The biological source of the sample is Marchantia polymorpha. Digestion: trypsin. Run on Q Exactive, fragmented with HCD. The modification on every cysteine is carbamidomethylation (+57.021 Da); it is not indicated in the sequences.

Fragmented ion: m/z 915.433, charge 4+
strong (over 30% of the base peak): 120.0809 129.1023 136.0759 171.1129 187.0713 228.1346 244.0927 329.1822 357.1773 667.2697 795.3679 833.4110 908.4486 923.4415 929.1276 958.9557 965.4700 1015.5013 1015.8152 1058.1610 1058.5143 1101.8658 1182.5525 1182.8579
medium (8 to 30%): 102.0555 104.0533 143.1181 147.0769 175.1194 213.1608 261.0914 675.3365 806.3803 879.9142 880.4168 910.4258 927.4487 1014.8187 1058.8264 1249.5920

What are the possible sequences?
1. LGGEMEMQGIDPEKNLASFFDEVNVIKTDM[+15.9949]ER 0.99

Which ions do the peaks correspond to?
immonium E 102.0555
immonium M 104.0533
immonium F 120.0809
a(2) 143.1181
b(2) 171.1129
y(1) 175.1194
internal GE 187.0713
internal VI 213.1608
b(3) 228.1346
internal GGE 244.0927
internal EM 261.0914
a(4) 329.1822
b(4) 357.1773
y(5) 667.2697
y(11)(2+) 675.3365
y(6) 795.3679
y(13)(2+) 806.3803
y(21)(3+) 833.4110
y(14)(2+) 879.9142
y(14)(2+)+i 880.4168
y(7) 908.4486
y(15)(2+) 923.4415
y(16)(2+) 958.9557
y(26)(3+) 1014.8187
y(17)(2+) 1015.5013
y(31)(3+) 1182.5525
y(21)(2+) 1249.5920

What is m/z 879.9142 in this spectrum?
m/z 879.9142 is assigned as y(14)(2+), that is, the last 14 residues (FFDEVNVIKTDMER), charge 2+.